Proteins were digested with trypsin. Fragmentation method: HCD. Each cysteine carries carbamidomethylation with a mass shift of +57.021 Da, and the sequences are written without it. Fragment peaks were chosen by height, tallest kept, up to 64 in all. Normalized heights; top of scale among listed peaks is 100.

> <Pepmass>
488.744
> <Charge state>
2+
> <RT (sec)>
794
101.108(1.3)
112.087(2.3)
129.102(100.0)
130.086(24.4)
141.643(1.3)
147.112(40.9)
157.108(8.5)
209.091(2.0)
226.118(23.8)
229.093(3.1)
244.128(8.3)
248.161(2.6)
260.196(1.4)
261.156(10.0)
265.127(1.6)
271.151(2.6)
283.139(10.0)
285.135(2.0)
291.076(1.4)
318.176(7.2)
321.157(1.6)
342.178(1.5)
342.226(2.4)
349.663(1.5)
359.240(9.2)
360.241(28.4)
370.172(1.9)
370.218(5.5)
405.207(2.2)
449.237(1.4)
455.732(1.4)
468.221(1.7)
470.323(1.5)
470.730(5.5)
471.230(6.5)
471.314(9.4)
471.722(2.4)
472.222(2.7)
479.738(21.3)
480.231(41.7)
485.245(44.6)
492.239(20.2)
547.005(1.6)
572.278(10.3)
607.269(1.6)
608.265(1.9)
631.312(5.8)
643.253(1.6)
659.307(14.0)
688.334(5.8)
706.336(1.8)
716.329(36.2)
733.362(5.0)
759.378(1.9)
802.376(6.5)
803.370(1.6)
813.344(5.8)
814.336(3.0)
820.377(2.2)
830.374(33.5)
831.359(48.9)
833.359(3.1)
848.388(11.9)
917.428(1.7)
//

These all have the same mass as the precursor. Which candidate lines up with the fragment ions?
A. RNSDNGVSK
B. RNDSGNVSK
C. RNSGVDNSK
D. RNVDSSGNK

RNVDSSGNK, listed as D. Number of matched b and y ions: 5 for A, 5 for B, 5 for C and 15 for D.

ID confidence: 0.99
Peak assignments: 101.108 [immonium K] | 112.087 [immonium R-NH3] | 129.102 [y1-H2O] | 130.086 [y1-NH3] | 147.112 [y1] | 244.128 [y2-NH3] | 261.156 [y2] | 271.151 [b2] | 318.176 [y3] | 342.226 [a3] | 349.663 [b7-H2O^2+] | 370.218 [b3] | 405.207 [y4] | 468.221 [b4-NH3] | 479.738 [precursor-H2O^2+] | 480.231 [precursor-NH3^2+] | 485.245 [b4] | 492.239 [y5] | 572.278 [b5] | 607.269 [y6] | 631.312 [a6] | 659.307 [b6] | 688.334 [a7] | 706.336 [y7] | 716.329 [b7] | 802.376 [a8] | 813.344 [b8-NH3] | 820.377 [y8] | 830.374 [b8]